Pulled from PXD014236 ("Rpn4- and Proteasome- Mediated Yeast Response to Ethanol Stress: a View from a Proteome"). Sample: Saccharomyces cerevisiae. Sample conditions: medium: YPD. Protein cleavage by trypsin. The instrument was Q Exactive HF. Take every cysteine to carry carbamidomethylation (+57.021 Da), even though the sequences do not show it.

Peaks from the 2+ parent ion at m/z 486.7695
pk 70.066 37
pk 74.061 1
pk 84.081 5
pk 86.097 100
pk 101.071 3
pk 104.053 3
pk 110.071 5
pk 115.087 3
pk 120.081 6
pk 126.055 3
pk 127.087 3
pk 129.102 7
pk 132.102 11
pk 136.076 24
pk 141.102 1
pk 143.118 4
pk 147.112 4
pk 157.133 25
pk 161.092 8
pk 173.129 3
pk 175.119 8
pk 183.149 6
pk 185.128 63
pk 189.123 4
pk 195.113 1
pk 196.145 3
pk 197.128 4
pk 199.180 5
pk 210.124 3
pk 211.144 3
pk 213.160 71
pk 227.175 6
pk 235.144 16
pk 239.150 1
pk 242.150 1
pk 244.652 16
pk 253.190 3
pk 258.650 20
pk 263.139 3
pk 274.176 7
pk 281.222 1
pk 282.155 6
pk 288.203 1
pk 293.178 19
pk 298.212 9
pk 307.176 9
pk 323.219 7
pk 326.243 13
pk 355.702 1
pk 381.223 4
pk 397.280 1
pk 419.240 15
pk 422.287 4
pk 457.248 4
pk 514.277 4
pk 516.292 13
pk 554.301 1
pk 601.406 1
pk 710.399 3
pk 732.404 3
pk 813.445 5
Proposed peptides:
* YVRPPPML, 70%
* YVRPPPMI, 30%
These differ only by I and L, which have the same mass.
Interpreted peaks for the leading candidate: [(70.066, "P immonium"), (86.097, "L/I immonium"), (104.053, "M immonium"), (132.102, "y(1)+"), (136.076, "Y immonium"), (195.113, "int(PP)"), (235.144, "a(2)+"), (258.650, "b(4)++"), (263.139, "b(2)+"), (307.176, "b(5)++"), (355.702, "b(6)++"), (419.240, "b(3)+"), (457.248, "y(4)+"), (516.292, "b(4)+"), (554.301, "y(5)+"), (710.399, "b(6)+")]